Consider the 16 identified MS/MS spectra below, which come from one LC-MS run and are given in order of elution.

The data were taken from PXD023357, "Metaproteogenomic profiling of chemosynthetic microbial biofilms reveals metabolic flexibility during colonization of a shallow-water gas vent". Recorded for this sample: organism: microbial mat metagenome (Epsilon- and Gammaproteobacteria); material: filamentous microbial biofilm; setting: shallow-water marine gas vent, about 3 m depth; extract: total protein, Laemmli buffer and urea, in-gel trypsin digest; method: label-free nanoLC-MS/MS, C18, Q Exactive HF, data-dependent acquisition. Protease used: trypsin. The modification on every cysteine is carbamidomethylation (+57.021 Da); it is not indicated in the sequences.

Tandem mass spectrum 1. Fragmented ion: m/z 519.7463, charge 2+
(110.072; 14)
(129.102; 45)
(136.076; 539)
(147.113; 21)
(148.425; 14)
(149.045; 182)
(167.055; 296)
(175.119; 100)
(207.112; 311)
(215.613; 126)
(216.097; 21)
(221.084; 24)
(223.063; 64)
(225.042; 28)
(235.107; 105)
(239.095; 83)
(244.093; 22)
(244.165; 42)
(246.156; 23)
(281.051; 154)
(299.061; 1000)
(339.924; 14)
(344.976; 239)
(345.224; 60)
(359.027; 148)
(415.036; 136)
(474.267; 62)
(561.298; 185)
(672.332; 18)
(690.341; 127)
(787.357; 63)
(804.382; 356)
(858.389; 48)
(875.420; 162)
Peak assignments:
y1 175.12
y2 246.16
y3 345.22
y4 474.27
y5 561.30
y6 690.34
y7 804.38
y8 875.42
b2 235.11
y6-H2O 672.33
y7-NH3 787.36
y8-NH3 858.39
a2 207.11
int(NE-CO) 216.10
int(NE) 244.09
Y immonium 136.08
Possible identities:
- YANESEVAR [99%]
Mods: none
Explained intensity: 46%

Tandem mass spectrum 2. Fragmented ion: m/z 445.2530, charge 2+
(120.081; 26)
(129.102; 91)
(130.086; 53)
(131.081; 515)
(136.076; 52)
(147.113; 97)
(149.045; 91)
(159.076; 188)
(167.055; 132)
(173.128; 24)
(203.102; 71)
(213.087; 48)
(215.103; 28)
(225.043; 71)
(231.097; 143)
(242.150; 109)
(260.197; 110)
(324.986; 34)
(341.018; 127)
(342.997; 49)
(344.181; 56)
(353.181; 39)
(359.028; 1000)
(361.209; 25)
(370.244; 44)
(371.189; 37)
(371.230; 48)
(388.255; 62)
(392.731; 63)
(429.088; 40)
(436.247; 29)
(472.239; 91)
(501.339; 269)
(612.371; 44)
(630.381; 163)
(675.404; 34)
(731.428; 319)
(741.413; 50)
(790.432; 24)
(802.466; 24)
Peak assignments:
y1 147.11
y2 260.20
y3 388.26
y4 501.34
y5 630.38
y6 731.43
y7 802.47
b2 159.08
y1-H2O 129.10
y1-NH3 130.09
y3-H2O 370.24
y3-NH3 371.23
y5-H2O 612.37
y7-H2O 2+ 392.73
a2 131.08
parent-H2O 2+ 436.25
int(TE-CO) 203.10
int(TE-H2O) 213.09
int(TE) 231.10
int(LQ) 242.15
int(TEL) 344.18
int(ELQ-H2O) 353.18
int(ELQ) 371.19
int(TELQ) 472.24
Possible identities:
- SATELQIK [99%]
Mods: none
Explained intensity: 60%

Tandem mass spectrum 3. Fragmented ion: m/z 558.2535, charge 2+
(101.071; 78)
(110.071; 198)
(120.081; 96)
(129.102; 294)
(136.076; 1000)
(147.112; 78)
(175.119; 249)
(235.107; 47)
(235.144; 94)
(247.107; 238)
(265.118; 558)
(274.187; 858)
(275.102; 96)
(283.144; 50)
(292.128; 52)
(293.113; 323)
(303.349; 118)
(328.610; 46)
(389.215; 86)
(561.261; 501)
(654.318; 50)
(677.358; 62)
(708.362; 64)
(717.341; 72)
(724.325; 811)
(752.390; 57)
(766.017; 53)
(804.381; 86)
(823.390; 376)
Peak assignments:
y1 175.12
y2 274.19
y3 389.22
y5 561.26
y6 724.33
y7 823.39
b2 293.11
b2-H2O 275.10
a2 265.12
Y immonium 136.08
Possible identities:
- EYVYGDDVR [99%]
Mods: none
Explained intensity: 73%

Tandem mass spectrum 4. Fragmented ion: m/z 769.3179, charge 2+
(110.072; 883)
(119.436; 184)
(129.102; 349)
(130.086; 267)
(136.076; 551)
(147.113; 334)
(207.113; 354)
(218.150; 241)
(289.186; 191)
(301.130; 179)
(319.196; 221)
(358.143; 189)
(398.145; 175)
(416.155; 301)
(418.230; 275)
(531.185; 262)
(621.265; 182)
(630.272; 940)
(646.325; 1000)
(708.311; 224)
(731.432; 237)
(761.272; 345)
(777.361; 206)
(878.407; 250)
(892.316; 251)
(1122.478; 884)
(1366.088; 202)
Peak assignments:
y1 147.11
y2 218.15
y3 289.19
y4 418.23
y6 646.33
y7 777.36
y8 878.41
y10 1122.48
y11 2+ 630.27
b3 416.16
b4 531.19
b6 761.27
b7 892.32
y1-H2O 129.10
y1-NH3 130.09
y11-H2O 2+ 621.27
b3-H2O 398.15
int(YH) 301.13
int(PME) 358.14
H immonium 110.07
Y immonium 136.08
Possible identities:
- DYHDETMPMEAAK [99%]
Mods: none
Explained intensity: 85%

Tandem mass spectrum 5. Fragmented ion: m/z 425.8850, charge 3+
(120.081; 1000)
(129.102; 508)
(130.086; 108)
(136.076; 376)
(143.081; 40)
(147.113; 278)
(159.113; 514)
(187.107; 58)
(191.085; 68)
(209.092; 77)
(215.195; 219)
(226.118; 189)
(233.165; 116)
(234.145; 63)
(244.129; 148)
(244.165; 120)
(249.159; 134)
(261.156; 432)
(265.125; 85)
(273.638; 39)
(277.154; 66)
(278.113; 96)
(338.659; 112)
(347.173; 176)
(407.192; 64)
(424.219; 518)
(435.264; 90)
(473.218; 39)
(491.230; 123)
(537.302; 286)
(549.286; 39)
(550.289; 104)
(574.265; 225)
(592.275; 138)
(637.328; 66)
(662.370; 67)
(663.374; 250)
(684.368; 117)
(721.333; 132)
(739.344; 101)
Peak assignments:
y1 147.11
y2 261.16
y3 424.22
y4 537.30
y5 684.37
b3 347.17
b5 491.23
b6 592.28
b7 739.34
y1-H2O 129.10
y1-NH3 130.09
y2-NH3 244.13
y3-NH3 407.19
b4-NH3 2+ 209.09
b5-H2O 473.22
b7-H2O 721.33
int(LY-CO) 249.16
int(LY) 277.15
int(YN) 278.11
F immonium 120.08
Y immonium 136.08
Possible identities:
- KSMSGTFLYNK [99%]
Mods: none
Explained intensity: 67%

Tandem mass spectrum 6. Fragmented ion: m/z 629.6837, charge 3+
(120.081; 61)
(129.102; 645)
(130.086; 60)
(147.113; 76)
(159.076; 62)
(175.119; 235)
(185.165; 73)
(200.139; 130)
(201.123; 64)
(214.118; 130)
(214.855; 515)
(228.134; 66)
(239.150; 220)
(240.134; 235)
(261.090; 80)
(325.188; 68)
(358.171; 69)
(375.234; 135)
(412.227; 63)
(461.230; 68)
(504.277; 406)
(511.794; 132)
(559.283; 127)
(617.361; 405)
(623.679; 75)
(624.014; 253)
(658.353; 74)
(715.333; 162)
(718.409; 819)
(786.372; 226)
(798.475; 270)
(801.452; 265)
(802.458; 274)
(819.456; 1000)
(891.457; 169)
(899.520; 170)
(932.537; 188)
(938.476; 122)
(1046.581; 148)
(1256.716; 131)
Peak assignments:
y1 175.12
y3 375.23
y4 504.28
y5 617.36
y6 718.41
y7 819.46
y8 932.54
y9 1046.58
y11 1256.72
y7-H2O 801.45
b2-H2O 239.15
b2-NH3 240.13
b2-H2O 2+ 120.08
b7-H2O 2+ 412.23
b8-NH3 938.48
parent-H2O 3+ 623.68
parent-NH3 3+ 624.01
int(LN-CO) 200.14
int(TV) 201.12
int(LN) 228.13
int(PLN) 325.19
y7-H2O iso1 802.46
Possible identities:
- QKMDKPLNITTIETVR [99%]
Mods: none
Explained intensity: 63%

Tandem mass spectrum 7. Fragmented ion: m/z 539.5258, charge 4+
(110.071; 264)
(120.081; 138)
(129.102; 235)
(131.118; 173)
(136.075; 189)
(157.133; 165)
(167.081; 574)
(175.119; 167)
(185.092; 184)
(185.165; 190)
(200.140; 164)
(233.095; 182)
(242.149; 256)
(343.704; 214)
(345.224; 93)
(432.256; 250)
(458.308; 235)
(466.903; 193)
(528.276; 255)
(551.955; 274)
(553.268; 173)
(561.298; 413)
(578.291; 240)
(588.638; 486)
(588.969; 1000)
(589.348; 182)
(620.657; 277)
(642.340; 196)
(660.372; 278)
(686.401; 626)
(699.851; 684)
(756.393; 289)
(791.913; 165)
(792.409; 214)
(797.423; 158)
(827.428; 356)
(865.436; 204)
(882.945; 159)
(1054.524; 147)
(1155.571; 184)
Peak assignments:
y1 175.12
y4 432.26
y5 561.30
y6 660.37
y7 797.42
y9 1054.52
y10 1155.57
y10 2+ 578.29
y11 2+ 642.34
y12 2+ 699.85
y12 3+ 466.90
y13 2+ 756.39
y14 2+ 791.91
y14 3+ 528.28
y15 2+ 827.43
y15 3+ 551.96
y16-NH3 2+ 882.95
a2 233.10
int(LQ) 242.15
H immonium 110.07
y14 2+ iso1 792.41
Possible identities:
- EMLQAAIDKTQEHVEGTVR [99%]
Mods: none
Explained intensity: 49%

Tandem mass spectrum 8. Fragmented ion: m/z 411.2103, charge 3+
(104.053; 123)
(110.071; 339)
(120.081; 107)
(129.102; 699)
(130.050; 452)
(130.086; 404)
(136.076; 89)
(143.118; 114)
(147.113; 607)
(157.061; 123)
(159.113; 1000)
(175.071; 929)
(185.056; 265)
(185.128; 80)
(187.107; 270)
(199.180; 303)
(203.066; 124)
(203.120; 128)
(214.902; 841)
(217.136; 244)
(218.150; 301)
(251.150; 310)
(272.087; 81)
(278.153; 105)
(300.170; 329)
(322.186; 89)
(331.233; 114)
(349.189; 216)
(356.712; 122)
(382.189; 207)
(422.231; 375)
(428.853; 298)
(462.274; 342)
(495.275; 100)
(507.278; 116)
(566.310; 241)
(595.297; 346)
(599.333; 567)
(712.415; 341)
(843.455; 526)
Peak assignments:
y1 147.11
y2 278.15
y3 349.19
y4 462.27
y5 599.33
y5 2+ 300.17
y6 712.42
y6 2+ 356.71
y7 843.46
y7 2+ 422.23
b2 203.07
y1-H2O 129.10
y1-NH3 130.09
b2-H2O 185.06
b3-H2O 272.09
a2 175.07
int(SV-CO) 159.11
int(LA) 185.13
int(SV) 187.11
int(LH) 251.15
int(HLA) 322.19
int(MLH) 382.19
int(MLHL) 495.28
M immonium 104.05
H immonium 110.07
Possible identities:
- DSSVMLHLAMK [99%]
Mods: none
Explained intensity: 69%

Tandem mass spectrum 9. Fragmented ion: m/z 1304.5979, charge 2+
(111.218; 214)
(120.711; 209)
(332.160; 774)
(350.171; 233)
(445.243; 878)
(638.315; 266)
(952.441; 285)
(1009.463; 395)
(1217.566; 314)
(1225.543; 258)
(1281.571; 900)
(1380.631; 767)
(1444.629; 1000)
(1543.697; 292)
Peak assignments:
y6 638.32
y9 952.44
y10 1009.46
y13 1281.57
y14 1444.63
y15 1543.70
b3 350.17
y13-CH4SO 1217.57
y14-CH4SO 1380.63
b3-H2O 332.16
b4-H2O 445.24
Possible identities:
- FTTIMLDNEVYGNTGGQESGM(+15.99)SIK [90%]
Mods: oxidation on M21
Explained intensity: 90%

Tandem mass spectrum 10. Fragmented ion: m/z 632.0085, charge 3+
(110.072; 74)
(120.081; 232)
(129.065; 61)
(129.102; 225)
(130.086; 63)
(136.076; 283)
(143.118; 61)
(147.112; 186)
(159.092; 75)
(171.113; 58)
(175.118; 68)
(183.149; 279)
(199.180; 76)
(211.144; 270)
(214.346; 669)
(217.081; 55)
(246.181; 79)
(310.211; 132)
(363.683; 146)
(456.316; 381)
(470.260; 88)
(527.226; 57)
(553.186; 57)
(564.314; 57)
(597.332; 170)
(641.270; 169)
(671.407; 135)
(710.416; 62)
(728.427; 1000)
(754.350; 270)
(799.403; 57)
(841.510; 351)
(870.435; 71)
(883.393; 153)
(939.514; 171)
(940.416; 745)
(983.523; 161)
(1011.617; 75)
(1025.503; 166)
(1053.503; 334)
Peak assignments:
y1 147.11
y2 246.18
y4 456.32
y6 671.41
y7 728.43
y8 841.51
y10 1011.62
b4 527.23
b5 641.27
b6 754.35
b7 883.39
b8 940.42
b9 1053.50
y1-H2O 129.10
y1-NH3 130.09
y7-H2O 710.42
a9 1025.50
int(GL-CO) 143.12
int(GL) 171.11
int(PL-CO) 183.15
int(PL) 211.14
int(PLV) 310.21
H immonium 110.07
Possible identities:
- M(+15.99)IHENIEGLIGNTPLVK [99%]
Mods: oxidation on M1
Explained intensity: 68%

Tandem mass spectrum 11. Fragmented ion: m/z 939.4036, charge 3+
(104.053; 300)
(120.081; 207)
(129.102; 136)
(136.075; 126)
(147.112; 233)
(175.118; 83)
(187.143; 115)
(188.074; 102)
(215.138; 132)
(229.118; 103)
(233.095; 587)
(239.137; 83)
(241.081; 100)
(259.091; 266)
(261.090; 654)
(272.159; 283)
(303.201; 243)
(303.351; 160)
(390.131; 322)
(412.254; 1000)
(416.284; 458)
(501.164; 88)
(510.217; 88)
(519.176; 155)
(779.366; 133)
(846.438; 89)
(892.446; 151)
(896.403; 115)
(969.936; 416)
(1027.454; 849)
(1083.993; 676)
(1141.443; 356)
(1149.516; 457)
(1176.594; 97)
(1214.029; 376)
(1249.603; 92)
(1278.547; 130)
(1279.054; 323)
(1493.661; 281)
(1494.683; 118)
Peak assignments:
y1 147.11
y3 303.20
y4 416.28
y15 2+ 896.40
y16 2+ 969.94
y17 2+ 1027.45
y18 2+ 1083.99
y19 2+ 1149.52
y20 2+ 1214.03
y21 2+ 1278.55
b2 261.09
b3 390.13
b4 519.18
y1-H2O 129.10
b4-H2O 501.16
a2 233.10
int(ID) 229.12
int(EE-H2O) 241.08
int(EE) 259.09
M immonium 104.05
F immonium 120.08
y21 2+ iso1 1279.05
Possible identities:
- MEEEMIDFDDEEREEMLNDLGVK [90%]
Mods: none
Explained intensity: 67%

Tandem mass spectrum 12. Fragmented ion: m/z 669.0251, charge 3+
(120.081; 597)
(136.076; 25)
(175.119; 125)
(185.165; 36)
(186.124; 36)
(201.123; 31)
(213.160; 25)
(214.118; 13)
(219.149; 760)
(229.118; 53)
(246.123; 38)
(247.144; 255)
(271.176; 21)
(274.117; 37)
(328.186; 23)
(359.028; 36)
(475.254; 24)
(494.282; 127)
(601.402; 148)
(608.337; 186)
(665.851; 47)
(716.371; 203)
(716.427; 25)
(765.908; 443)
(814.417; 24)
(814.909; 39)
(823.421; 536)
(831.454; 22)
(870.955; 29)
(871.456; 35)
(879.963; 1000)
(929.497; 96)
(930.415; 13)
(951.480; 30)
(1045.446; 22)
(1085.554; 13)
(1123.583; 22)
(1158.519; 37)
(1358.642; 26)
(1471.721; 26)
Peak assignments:
y1 175.12
y5 601.40
y6 716.43
y7 831.45
y8 2+ 494.28
y10 2+ 608.34
y11 2+ 665.85
y12 2+ 716.37
y13 2+ 765.91
y14 2+ 823.42
y15 2+ 879.96
y16 2+ 929.50
b2 247.14
b4 475.25
y2-NH3 271.18
y9-NH3 1085.55
y14-NH3 2+ 814.91
y15-H2O 2+ 870.96
y15-NH3 2+ 871.46
a2 219.15
int(VL-CO) 185.17
int(VT) 201.12
int(VL) 213.16
int(LD) 229.12
int(VLD) 328.19
F immonium 120.08
Possible identities:
- FVLDVTDLDRDDSILIR [99%]
Mods: none
Explained intensity: 93%

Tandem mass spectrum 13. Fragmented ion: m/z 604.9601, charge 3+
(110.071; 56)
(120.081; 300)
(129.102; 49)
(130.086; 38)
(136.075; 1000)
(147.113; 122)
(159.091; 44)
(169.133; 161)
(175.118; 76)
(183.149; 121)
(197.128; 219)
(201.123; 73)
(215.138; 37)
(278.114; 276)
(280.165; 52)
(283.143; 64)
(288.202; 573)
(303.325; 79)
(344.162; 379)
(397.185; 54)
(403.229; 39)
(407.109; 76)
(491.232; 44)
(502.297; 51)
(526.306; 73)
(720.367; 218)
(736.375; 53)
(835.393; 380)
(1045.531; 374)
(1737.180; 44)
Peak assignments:
y1 175.12
y2 288.20
y3 403.23
y4 502.30
y6 720.37
y7 835.39
y9 1045.53
b3 278.11
int(PV-CO) 169.13
int(PV) 197.13
int(PVM(+15.99)) 344.16
int(FPVM(+15.99)) 491.23
F immonium 120.08
Y immonium 136.08
Possible identities:
- GGYFPVM(+15.99)PIDSMVDLR [99%]
Mods: oxidation on M7
Explained intensity: 80%

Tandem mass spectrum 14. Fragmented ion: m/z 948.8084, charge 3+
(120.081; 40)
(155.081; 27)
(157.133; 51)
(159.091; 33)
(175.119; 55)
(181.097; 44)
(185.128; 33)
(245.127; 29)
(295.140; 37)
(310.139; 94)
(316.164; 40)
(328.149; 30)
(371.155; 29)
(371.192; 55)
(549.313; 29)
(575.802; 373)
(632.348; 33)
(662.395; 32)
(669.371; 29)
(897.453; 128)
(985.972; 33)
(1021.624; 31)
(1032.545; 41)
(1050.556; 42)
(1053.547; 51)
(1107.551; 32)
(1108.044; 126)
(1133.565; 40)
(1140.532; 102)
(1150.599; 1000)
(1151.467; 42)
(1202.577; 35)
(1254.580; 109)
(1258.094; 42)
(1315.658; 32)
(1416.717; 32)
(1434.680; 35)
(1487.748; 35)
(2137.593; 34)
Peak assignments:
y1 175.12
y5 669.37
y7 897.45
y9 1053.55
y10 1150.60
y10 2+ 575.80
y11 2+ 632.35
b2 185.13
b4 371.19
b10 1140.53
b11 1254.58
y10-NH3 1133.57
b13-H2O 1434.68
a2 157.13
int(PG) 155.08
int(PTE-H2O) 310.14
int(PTE) 328.15
F immonium 120.08
Possible identities:
- ALEGIFM(+15.99)SFQNPTEIPGVNNAYFLR [90%]
Mods: oxidation on M7
Explained intensity: 73%

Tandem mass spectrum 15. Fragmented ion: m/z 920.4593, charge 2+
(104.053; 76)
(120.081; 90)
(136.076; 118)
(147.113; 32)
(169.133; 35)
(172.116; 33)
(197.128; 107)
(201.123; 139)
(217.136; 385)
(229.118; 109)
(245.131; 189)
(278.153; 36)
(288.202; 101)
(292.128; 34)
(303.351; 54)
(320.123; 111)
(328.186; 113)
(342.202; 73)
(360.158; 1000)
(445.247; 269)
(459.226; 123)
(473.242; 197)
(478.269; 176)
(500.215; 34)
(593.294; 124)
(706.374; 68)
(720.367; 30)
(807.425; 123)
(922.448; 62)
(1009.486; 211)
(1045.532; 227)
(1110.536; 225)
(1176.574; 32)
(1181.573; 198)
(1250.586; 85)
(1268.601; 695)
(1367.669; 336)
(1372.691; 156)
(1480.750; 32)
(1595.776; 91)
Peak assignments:
y1 147.11
y2 278.15
y4 478.27
y5 593.29
y6 706.37
y7 807.43
y8 922.45
y9 1009.49
y10 1110.54
y11 1181.57
y12 1268.60
y13 1367.67
y14 1480.75
y15 1595.78
b2 245.13
b3 360.16
b4 473.24
y12-H2O 1250.59
a2 217.14
a4 445.25
int(SL) 201.12
int(ID) 229.12
int(DIV) 328.19
int(IDI) 342.20
M immonium 104.05
Possible identities:
- MIDIVSATSDTIDSLMK [99%]
Mods: none
Explained intensity: 80%

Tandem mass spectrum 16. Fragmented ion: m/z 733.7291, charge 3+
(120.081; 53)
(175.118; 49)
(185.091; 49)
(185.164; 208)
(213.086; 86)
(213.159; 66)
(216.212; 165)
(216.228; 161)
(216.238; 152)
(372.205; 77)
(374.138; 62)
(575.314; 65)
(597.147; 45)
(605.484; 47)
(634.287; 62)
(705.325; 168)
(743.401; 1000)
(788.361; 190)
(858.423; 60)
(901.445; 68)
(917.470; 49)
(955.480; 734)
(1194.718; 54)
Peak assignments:
y1 175.12
y5 575.31
y7 743.40
y7 2+ 372.21
y8 858.42
y9 955.48
b2 213.16
b8 917.47
a2 185.16
int(PD-CO) 185.09
int(PD) 213.09
int(PMEFLS) 705.33
F immonium 120.08
Possible identities:
- IVPMEFLSTLLPDPATLGER [90%]
Mods: none
Explained intensity: 73%